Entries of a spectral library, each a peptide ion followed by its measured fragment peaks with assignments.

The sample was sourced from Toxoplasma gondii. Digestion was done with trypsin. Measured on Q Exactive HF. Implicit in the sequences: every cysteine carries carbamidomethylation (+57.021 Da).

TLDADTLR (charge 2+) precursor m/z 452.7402
70.029 16
70.066 116
72.081 90
74.024 11
74.060 89 a1+
75.254 11
76.703 15
84.045 45
84.081 31
86.097 261 immonium L/I
87.056 59
88.040 134 immonium D
101.071 76
102.055 29
102.091 43
110.071 57
115.086 12
120.080 55
127.050 18
129.102 37
133.061 92
136.076 21
137.046 19
142.122 14
143.117 30
147.112 25
159.077 12
173.055 40
173.128 16
175.118 105 y1+
183.113 13
184.107 18
187.104 14
187.112 17
187.144 999 a2+
197.128 12 b2-H2O+
199.179 15
201.123 23 int. LD-CO
209.091 12
210.389 21
210.413 81
211.144 50
212.102 56
215.139 146 b2+
229.119 22 int. LD
235.118 14
267.113 12
271.176 13 y2-NH3+
289.554 11
292.921 11
302.197 15
304.031 18
304.066 18
313.258 12
323.132 17
330.165 28 b3+
331.176 17
332.727 16
341.254 12
346.725 11
358.712 13
359.168 14
385.136 12
389.250 125 y3+
403.146 14 int. DADT
429.759 19
438.275 34
443.749 11
455.164 12
474.201 14
504.281 56 y4+
511.809 45
525.807 42
531.212 15
537.373 38
555.382 16
560.314 14
575.314 171 y5+
583.322 12
587.298 12
589.316 21
590.305 14
597.834 13
618.344 11
664.447 28
672.325 19 y6-H2O+
673.317 14 y6-NH3+
674.429 15
680.334 27
689.366 27
690.340 522 y6+
692.450 60
693.445 19
716.417 14
803.420 20 y7+
Assignment confidence: 99%

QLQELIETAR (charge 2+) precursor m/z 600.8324
84.045 236 immonium E-H2O
86.097 487 immonium L/I
91.375 112
101.071 281 a1+
114.978 128
119.528 122
136.075 108
175.119 215 y1+
196.145 189
197.129 185
201.123 183
210.504 999
210.524 204
213.125 124
214.155 273 a2+
224.139 253 b2-H2O+
225.123 116 b2-NH3+
241.081 110
257.307 132
304.036 215
304.070 118
319.329 123
347.202 132 y3+
353.154 209
353.181 119 b3-NH3+
354.125 131
438.113 127
476.245 289 y4+
482.223 289 b4-NH3+
589.332 512 y5+
591.827 468 precursor-H2O++
702.416 469 y6+
831.455 516 y7+
959.514 591 y8+
Assignment confidence: 99%